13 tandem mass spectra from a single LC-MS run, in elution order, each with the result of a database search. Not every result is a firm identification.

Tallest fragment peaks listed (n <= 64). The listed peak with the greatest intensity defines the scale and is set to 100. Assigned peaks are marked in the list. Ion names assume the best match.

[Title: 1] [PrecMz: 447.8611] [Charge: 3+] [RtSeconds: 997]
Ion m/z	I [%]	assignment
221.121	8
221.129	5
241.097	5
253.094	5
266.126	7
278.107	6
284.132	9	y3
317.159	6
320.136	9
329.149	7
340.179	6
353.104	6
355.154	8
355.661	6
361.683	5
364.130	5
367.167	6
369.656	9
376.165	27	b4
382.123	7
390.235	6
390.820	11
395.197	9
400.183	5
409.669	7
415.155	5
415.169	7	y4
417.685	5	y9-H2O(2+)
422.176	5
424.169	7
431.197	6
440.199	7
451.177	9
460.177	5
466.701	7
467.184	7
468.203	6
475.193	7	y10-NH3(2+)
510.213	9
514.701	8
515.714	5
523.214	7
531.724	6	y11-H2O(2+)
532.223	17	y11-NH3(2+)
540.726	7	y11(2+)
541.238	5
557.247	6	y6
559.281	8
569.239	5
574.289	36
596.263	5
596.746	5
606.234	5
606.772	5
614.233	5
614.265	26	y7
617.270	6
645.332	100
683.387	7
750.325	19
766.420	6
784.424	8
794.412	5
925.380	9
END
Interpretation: GGFNNTHGAAMAGH (prob. 0.80)

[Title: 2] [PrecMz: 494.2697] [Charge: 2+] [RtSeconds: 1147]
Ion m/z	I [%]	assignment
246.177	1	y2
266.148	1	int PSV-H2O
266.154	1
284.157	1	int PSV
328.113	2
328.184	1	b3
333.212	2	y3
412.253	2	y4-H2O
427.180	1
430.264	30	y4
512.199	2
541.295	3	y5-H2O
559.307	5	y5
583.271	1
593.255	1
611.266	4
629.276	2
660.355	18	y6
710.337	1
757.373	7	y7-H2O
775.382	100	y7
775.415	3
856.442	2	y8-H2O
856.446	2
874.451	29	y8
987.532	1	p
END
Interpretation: IVDTEPSVK (prob. 0.99)

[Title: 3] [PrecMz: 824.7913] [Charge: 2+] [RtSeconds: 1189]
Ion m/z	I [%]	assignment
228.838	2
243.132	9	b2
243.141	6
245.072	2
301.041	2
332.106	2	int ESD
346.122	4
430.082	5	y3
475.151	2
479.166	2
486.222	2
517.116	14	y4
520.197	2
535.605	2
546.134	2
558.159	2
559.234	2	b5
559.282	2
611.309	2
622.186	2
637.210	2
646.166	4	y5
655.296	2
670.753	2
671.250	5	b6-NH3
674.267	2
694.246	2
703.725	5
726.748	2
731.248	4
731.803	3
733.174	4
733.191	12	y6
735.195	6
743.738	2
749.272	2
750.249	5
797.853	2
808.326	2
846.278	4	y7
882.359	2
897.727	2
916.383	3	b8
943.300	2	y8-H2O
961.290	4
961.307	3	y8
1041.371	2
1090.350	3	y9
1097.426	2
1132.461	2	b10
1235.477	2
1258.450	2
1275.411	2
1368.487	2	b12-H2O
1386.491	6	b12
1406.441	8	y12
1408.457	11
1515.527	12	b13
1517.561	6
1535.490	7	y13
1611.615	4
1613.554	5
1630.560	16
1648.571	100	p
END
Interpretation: LESDNEDLSESEED with a potassium ion in place of a proton (+37.956 Da); the site is not settled (prob. 0.90)

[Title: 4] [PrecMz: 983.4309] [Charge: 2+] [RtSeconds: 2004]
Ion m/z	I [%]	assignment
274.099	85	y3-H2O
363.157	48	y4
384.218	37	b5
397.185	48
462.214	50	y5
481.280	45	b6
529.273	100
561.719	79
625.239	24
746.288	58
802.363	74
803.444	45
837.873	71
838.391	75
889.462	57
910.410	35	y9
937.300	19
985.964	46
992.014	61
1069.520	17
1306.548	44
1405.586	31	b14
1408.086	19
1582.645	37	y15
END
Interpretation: AAAGLPESDDEYDAVVASGE (prob. 0.90)

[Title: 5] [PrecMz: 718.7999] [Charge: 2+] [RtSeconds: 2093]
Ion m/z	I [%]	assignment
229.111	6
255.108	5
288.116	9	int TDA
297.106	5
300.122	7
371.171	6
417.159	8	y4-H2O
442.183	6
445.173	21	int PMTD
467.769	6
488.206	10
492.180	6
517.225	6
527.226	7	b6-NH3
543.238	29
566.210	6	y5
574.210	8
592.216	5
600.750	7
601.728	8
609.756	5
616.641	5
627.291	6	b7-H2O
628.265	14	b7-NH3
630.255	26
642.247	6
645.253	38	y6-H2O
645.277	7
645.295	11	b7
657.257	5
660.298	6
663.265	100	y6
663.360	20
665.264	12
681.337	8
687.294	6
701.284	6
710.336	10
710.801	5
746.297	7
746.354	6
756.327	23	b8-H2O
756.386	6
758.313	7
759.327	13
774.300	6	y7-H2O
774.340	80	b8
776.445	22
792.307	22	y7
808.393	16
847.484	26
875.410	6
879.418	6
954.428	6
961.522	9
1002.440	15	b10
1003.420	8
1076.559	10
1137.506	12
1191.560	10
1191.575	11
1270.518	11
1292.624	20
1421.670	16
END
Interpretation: AGGNPFTEPMTDAE (prob. 0.90)

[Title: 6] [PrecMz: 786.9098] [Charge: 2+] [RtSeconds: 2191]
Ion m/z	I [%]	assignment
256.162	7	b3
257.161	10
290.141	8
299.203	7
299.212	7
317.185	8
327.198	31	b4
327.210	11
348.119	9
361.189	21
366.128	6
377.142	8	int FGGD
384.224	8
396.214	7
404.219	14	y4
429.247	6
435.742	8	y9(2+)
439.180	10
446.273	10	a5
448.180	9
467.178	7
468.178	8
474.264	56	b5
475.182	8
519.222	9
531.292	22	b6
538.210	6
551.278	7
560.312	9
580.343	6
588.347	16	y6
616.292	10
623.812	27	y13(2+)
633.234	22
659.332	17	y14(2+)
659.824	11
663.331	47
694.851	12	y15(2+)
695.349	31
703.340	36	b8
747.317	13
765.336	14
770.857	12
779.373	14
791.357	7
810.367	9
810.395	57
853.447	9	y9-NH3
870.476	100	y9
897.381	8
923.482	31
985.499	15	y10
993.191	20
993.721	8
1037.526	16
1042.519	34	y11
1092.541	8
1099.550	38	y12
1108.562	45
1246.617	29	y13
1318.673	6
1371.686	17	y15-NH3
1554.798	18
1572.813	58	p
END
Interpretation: ALAAFGGDPANIASAAR (prob. 0.99)

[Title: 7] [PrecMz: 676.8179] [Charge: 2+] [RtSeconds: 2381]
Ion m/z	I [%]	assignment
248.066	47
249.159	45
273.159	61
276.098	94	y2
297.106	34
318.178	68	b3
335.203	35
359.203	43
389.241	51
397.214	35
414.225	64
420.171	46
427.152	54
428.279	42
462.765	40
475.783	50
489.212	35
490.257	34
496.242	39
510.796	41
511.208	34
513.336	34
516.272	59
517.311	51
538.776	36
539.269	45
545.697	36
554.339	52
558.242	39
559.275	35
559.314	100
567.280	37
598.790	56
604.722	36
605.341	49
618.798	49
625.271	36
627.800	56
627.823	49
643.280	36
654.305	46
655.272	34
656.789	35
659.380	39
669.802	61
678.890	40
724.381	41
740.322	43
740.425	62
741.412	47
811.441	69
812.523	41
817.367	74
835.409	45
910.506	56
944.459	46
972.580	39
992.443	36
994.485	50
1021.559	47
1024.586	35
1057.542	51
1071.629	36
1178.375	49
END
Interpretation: VAFVQLC(cam)GTTPC(cam) (prob. 0.30)

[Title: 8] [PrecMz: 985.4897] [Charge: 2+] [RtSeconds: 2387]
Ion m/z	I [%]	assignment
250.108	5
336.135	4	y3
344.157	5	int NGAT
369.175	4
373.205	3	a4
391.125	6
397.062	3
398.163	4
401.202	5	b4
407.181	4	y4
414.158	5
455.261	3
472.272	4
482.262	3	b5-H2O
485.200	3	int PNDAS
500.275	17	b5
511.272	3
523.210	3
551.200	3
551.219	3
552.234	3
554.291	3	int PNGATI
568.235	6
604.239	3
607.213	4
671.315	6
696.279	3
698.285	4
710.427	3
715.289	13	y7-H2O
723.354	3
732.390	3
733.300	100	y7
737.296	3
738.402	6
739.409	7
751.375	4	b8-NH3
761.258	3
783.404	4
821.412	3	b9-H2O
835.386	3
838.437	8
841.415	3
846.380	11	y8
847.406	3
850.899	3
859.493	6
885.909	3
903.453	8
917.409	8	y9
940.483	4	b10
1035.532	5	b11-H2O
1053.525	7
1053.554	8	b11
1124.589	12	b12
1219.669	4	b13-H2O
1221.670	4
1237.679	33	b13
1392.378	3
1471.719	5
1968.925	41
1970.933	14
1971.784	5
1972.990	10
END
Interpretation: SIAEVPNGATIAIPNDASTE (prob. 0.90)

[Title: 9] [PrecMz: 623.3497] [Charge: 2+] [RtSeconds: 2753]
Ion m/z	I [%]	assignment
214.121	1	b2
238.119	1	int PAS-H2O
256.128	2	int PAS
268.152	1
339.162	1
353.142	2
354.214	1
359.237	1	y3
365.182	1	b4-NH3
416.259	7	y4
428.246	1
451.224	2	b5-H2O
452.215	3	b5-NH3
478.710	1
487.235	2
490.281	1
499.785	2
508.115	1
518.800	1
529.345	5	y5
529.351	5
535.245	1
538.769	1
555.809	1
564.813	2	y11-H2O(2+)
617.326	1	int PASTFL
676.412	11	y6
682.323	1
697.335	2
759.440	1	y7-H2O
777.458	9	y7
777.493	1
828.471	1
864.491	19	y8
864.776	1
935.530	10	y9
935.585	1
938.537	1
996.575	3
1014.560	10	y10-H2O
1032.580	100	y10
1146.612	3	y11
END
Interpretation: VNPASTFLGLAR (prob. 0.99)

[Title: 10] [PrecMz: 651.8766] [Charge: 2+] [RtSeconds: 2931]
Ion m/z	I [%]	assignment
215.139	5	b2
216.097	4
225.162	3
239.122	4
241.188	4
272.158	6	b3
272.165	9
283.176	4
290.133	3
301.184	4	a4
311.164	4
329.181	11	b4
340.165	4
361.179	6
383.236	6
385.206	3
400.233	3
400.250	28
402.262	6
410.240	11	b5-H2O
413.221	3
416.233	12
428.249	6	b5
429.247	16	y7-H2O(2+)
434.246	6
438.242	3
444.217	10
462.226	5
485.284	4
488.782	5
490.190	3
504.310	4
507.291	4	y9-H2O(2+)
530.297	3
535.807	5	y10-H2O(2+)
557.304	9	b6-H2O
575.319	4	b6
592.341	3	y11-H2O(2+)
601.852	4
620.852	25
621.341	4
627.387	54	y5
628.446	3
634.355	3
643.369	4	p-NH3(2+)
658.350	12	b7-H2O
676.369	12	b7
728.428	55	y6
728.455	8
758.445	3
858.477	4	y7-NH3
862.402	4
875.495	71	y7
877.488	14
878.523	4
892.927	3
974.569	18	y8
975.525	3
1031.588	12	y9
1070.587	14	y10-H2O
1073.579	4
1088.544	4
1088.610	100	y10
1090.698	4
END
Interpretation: TLGGVFTPLIER (prob. 0.99)

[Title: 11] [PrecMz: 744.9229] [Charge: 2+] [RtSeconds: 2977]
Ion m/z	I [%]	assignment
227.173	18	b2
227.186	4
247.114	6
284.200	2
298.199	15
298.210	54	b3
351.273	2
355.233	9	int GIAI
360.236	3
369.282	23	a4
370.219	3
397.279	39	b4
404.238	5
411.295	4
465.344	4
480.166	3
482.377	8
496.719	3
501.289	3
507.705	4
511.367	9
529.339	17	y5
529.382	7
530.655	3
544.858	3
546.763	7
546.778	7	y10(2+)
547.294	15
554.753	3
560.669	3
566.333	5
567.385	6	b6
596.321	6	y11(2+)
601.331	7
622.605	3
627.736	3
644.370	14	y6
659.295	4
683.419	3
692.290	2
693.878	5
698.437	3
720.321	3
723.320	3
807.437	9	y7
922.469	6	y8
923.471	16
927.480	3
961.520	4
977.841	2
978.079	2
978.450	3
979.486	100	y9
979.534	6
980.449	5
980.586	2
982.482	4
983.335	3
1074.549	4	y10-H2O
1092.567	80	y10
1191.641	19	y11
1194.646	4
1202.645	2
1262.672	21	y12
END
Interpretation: LIAVIGDYDGIAIR (prob. 0.99)

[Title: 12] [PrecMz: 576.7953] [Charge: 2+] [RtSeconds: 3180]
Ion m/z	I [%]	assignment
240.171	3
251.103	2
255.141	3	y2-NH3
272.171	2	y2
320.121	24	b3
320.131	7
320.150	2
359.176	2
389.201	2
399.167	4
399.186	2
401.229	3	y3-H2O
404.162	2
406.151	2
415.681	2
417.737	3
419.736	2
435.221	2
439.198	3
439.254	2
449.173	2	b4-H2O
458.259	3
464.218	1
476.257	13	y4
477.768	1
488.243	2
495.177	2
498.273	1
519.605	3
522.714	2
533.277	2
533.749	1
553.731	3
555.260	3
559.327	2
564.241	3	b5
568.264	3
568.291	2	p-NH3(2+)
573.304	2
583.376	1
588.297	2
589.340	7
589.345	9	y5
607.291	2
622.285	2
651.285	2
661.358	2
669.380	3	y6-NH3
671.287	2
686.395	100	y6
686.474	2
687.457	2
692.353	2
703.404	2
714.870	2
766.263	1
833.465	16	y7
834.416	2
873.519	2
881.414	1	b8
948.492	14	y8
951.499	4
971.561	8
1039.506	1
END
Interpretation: GFDFPLGFPR (prob. 0.99)

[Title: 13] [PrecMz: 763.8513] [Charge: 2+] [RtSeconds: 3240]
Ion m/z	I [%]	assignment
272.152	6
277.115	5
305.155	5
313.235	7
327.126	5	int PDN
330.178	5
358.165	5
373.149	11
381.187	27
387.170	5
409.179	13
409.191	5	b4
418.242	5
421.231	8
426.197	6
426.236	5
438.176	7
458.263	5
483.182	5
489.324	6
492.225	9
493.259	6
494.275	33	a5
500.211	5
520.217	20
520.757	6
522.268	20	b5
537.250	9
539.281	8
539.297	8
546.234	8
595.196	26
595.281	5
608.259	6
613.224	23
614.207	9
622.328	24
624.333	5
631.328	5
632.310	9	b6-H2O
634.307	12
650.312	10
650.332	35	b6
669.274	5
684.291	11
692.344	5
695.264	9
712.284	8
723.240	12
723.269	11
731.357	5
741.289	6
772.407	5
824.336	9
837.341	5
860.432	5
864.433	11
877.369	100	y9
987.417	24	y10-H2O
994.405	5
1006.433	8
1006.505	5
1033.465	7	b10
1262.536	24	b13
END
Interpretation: GFGFIQPDNGGGDVF (prob. 0.80)

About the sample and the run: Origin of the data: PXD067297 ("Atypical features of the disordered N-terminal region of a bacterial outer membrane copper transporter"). Origin (species): Caulobacter vibrioides NA1000. Experimental condition: strain: NA1000; medium: PYE. Digestion of the proteins employed trypsin. For these measurements the instrument was timsTOF Pro.